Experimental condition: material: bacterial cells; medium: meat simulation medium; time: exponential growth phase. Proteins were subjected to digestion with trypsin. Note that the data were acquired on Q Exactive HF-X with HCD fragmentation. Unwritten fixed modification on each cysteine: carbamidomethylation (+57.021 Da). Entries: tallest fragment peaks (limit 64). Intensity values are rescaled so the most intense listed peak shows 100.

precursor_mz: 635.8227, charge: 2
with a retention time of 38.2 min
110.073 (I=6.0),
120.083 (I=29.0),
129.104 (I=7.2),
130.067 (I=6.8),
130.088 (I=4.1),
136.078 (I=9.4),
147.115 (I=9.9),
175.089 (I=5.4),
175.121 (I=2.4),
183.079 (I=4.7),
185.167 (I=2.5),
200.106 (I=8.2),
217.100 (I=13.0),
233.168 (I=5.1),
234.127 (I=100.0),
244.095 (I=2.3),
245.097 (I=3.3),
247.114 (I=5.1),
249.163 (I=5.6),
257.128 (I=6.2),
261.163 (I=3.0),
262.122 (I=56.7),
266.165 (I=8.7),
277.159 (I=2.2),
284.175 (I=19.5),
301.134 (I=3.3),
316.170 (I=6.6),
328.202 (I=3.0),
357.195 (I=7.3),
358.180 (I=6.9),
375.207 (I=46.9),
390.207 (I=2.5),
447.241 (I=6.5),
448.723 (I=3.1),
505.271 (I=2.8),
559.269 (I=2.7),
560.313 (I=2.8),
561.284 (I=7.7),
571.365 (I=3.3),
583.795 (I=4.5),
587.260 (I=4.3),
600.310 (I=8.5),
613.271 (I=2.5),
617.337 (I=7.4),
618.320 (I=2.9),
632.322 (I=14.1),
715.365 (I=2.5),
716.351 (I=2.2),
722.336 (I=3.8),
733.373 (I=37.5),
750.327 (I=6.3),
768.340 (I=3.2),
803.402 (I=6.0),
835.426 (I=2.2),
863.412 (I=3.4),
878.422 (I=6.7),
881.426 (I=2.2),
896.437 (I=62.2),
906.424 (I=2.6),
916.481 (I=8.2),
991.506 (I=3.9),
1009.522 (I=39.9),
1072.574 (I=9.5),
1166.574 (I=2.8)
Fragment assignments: 147.12 -> y1 +K | 284.18 -> y2 +H | 447.24 -> y3 +Y | 561.28 -> y4 +N | 632.32 -> y5 +A | 733.37 -> y6 +T | 896.44 -> y7 +Y | 448.72 -> y7 2+ | 1009.52 -> y8 +L | 262.12 -> b2 +NF | 375.21 -> b3 +L | 129.10 -> y1-H2O | 130.09 -> y1-NH3 | 266.17 -> y2-H2O | 715.37 -> y6-H2O | 716.35 -> y6-NH3 | 878.42 -> y7-H2O | 991.51 -> y8-H2O | 245.10 -> b2-NH3 | 357.20 -> b3-H2O | 358.18 -> b3-NH3 | 234.13 -> a2 | 233.17 -> internal FL-CO | 249.16 -> internal LY-CO | 261.16 -> internal FL | 277.16 -> internal LY | 301.13 -> internal YH | 110.07 -> imm. H | 120.08 -> imm. F | 136.08 -> imm. Y
Matches:
1) NFLYTANYHK | 99%
Theoretical neutral mass: 1269.6142 Da | Precursor error: +13.1 ppm | Matched intensity: 76% | Backbone bonds with an ion: 8 of 9 | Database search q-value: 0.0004 | Neutral mass: 1269.631 Da